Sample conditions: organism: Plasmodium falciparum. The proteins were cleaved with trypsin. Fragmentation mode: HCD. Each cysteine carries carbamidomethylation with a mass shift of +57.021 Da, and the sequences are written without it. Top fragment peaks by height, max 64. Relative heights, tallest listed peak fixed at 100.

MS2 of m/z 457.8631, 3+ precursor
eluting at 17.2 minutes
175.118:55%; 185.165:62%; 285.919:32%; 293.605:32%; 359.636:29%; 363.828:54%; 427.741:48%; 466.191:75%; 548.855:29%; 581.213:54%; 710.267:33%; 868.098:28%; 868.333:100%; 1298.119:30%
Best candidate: NNFKSAEDCMR, probability 0.99
Modified residues: only the fixed ones | Monoisotopic mass: 1370.5707 Da | Intensity explained: 48% | Backbone bonds with an ion: 5 of 10 | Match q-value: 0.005 | Precursor neutral mass: 1370.567 Da | Order taken from the database: N1-K4, S5-A6, C9-M10
Identified fragments: y1 175.12, y3 466.19, y4 581.21, y5 710.27, y7 868.33